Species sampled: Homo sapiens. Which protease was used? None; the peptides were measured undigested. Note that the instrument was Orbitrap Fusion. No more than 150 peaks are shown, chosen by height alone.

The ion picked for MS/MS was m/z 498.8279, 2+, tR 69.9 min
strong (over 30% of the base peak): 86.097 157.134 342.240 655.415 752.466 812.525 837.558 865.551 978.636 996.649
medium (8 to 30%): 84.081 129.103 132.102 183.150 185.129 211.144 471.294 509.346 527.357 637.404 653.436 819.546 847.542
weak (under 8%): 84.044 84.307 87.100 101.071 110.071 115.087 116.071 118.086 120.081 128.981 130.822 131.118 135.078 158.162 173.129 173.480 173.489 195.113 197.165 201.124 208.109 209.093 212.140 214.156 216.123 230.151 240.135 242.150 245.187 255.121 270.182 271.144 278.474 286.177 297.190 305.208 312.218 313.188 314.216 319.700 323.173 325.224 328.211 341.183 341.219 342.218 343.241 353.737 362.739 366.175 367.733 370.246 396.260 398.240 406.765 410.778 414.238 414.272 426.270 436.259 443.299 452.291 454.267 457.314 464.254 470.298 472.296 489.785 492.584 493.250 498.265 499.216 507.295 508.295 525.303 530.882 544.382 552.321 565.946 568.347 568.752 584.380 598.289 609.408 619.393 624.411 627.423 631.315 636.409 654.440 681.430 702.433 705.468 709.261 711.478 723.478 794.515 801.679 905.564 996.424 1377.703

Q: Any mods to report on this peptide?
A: No modifications to list.

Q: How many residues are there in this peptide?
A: 9 residues long.

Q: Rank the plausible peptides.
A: ALTKLQPLL
P(correct): 99%

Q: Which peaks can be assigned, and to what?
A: 132.102 -> y1 | 245.187 -> y2 | 342.240 -> y3 | 470.298 -> y4 | 711.478 -> y6 | 812.525 -> y7 | 406.765 -> y7^2 | 185.129 -> b2 | 286.177 -> b3 | 414.272 -> b4 | 527.357 -> b5 | 655.415 -> b6 | 328.211 -> b6^2 | 752.466 -> b7 | 865.551 -> b8 | 452.291 -> y4-H2O | 794.515 -> y7-H2O | 396.260 -> b4-H2O | 509.346 -> b5-H2O | 637.404 -> b6-H2O | 319.700 -> b6-NH3^2 | 367.733 -> b7-H2O^2 | 847.542 -> b8-H2O | 157.134 -> a2 | 627.423 -> a6 | 837.558 -> a8 | 996.649 -> precursor | 183.150 -> internal-PL-CO | 211.144 -> internal-PL | 212.140 -> internal-TK-H2O | 214.156 -> internal-LQ-CO | 230.151 -> internal-TK | 242.150 -> internal-LQ | 370.246 -> internal-KLQ | 471.294 -> internal-TKLQ | 84.044 -> immonium Q-NH3 | 84.081 -> immonium K-NH3 | 86.097 -> immonium L/I | 101.071 -> immonium Q | 87.100 -> immonium L/I M+1 | 343.241 -> y3 M+1 | 472.296 -> internal-TKLQ M+1

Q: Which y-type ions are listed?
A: y1, y2, y3, y4, y6 and y7.

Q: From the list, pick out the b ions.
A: b2, b3, b4, b5, b6, b7 and b8.

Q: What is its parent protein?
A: Neurofibromin (NF1, P21359), residues 2297 to 2305.

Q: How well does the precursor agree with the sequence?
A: theoretical_mz=498.8262; error=+3.3 ppm.